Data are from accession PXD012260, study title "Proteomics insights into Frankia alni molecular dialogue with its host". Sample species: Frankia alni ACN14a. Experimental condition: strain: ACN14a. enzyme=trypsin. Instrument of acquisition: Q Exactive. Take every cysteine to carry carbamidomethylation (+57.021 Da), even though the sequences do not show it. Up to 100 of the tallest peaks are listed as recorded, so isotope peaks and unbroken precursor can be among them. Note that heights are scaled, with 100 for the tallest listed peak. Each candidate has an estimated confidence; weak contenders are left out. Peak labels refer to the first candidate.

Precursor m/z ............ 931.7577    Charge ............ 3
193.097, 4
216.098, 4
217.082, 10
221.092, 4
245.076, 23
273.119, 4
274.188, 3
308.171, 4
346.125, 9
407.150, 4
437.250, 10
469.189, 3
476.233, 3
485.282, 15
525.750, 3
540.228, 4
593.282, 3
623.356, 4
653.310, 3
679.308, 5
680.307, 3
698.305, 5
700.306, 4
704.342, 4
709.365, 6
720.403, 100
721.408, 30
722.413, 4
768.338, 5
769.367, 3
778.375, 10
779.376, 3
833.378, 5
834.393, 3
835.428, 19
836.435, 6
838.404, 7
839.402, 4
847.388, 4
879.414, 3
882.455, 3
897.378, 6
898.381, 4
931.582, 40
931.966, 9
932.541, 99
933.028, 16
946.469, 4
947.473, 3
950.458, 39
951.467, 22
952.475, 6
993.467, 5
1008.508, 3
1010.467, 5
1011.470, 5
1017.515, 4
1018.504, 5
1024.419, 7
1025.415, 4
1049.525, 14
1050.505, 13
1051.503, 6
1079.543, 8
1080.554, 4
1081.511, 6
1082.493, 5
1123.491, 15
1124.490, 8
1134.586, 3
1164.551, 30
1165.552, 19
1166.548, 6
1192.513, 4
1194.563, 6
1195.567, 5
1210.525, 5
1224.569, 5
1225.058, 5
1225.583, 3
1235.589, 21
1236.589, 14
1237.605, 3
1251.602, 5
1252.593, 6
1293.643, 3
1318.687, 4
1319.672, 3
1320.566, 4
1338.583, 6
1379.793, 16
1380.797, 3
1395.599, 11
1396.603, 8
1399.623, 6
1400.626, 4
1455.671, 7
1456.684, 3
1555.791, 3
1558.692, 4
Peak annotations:
720.403	y6
950.458	y8
721.408	y6+i
1164.551	y10
245.076	b2
951.467	y8+i
1235.589	y11
835.428	y7
1165.552	y10+i
1123.491	b10
1236.589	y11+i
1049.525	y9
1395.599	b13
217.082	a2
437.250	y3
346.125	b3
1124.490	b10+i
1396.603	b13+i
1024.419	b9
1455.671	y13
1338.583	b12
836.435	y7+i
952.475	y8+2i
1166.548	y10+2i
1224.569	y22²⁺
1210.525	b11
698.305	b13²⁺
679.308	internal-PLSDHE
623.356	y5
722.413	y6+2i
216.098	internal-SQ
1025.415	b9+i
273.119	internal-SQG
1192.513	b11-H2O
1320.566	b12-H2O
193.097	internal-GY-CO
221.092	internal-GY
1456.684	y13+i
274.188	y2
680.307	internal-PLSDHE+i
Peptide: DETPLSDHEVSQGYADVDDPSVYVR [confident]
Modifications: none | Calculated mass: 2792.2413 Da | Precursor error: +3.6 ppm | Matched intensity: 54% | Bonds covered: 16 of 24 | Protein match: Isoleucine--tRNA ligase (ileS, Q0RNN0) | Organism: Frankia alni